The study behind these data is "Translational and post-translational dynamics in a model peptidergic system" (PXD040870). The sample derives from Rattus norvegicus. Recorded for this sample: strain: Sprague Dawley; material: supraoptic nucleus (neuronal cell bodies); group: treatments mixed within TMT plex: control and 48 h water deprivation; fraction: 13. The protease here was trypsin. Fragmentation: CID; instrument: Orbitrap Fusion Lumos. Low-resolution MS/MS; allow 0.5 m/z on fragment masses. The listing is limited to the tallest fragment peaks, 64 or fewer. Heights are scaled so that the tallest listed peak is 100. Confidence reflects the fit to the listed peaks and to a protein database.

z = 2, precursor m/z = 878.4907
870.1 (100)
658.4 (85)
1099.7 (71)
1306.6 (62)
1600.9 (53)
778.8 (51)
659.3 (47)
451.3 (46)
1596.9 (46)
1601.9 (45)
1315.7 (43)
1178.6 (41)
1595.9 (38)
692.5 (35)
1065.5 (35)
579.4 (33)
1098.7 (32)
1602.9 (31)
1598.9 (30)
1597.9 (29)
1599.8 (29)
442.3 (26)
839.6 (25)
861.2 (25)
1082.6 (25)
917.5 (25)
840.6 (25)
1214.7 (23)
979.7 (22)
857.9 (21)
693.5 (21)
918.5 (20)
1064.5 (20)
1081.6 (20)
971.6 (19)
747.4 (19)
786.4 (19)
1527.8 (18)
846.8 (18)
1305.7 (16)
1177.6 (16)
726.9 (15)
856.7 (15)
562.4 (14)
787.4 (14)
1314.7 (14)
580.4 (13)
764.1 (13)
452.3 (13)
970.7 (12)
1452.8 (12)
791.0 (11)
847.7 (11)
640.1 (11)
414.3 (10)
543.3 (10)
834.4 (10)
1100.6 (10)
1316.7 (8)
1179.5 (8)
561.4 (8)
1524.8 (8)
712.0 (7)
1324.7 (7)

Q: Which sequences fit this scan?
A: [TMTpro]-HTDQMFLQK[TMTpro]
Confidence: very strong, 99%

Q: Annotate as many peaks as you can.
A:
| m/z | ion |
|---|---|
| 658.4 | b3 |
| 659.3 | b3 13C |
| 451.3 | y1 |
| 692.5 | y3 |
| 579.4 | y2 |
| 1098.7 | y6 |
| 442.3 | b1 |
| 839.6 | y4 |
| 917.5 | b5 |
| 693.5 | y3 13C |
| 1064.5 | b6 |
| 1081.6 | y6-NH3 |
| 786.4 | b4 |
| 1305.7 | b8 |
| 1177.6 | b7 |
| 562.4 | y2-NH3 |
| 1314.7 | y8 |
| 580.4 | y2 13C |
| 452.3 | y1 13C |
| 970.7 | y5 |
| 414.3 | a1 |
| 543.3 | b2 |
| 561.4 | y2-H2O |

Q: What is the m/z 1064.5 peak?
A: mz=1064.5; ion=b6; description=the first 6 residues (HTDQMF), charge 1+

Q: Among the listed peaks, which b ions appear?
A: b1, b2, b3, b4, b5, b6, b7 and b8.